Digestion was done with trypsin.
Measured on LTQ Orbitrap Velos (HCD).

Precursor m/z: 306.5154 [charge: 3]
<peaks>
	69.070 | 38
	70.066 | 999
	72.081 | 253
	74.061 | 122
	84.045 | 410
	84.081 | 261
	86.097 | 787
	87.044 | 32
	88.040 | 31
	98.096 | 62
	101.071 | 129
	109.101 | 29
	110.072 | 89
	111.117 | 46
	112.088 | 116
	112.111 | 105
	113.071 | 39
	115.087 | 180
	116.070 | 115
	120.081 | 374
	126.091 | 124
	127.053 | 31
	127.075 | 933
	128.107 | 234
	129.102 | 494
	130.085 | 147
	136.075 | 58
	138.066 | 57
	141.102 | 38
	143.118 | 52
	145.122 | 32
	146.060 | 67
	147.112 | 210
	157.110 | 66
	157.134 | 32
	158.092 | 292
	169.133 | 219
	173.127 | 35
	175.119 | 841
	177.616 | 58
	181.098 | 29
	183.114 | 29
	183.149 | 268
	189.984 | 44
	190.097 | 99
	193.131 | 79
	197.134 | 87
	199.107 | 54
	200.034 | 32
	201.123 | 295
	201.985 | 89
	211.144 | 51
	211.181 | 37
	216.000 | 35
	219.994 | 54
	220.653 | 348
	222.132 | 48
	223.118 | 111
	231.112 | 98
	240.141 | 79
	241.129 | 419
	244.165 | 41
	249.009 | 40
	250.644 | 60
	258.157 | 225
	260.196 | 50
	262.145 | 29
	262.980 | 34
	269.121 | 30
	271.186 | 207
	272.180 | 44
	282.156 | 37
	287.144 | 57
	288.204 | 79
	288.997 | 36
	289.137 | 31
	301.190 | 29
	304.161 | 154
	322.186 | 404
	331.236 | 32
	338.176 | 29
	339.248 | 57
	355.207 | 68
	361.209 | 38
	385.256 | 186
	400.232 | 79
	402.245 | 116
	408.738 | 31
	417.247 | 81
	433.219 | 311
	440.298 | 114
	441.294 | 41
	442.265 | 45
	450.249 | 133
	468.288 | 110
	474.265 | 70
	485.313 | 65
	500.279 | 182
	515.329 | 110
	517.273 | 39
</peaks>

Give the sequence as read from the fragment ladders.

Precursor: m/z 306.5154; charge: 3+; neutral mass: 916.524 Da.

Stepping through the y ions from the C-terminus, beginning from water plus a proton (19.018):
y1 175.119: +156.101 = R
y2 322.186: +147.067 = F
y3 450.249: +128.063 = Q
Going from the last y ion to the whole peptide (MH+): 467.28 = a gap, left open

b series, read from the N-terminus, starting from a proton (1.007):
b2 258.157: +257.150 = a gap consistent with E + K, or R + T
b3 355.207: +97.050 = P
b4 468.288: +113.081 = L/I
The gap from the last b ion to the whole peptide (MH+, less water) is 431.23, which corresponds to a gap, left open

Sequence with mass gaps: (257.150 Da)PLQFR. Each L may be isoleucine.

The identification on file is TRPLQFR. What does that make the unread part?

TR weighs 257.149, for the gap of 257.150.
Total: 916.524 Da calculated, 916.524 Da from the precursor.

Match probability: 99%
Marked peaks:
70.066	imm P
175.119	y1
86.097	imm L/I
241.129	b2-NH3
84.045	imm Q-NH3
322.186	y2
120.081	imm F
433.219	y3-NH3
158.092	y1-NH3
258.157	b2
450.249	y3
101.071	imm Q
74.061	a1
112.088	imm R-NH3
440.298	a4
468.288	b4
400.232	y6-NH3^2
240.141	b2-H2O
355.207	b3
408.738	y6^2
338.176	b3-NH3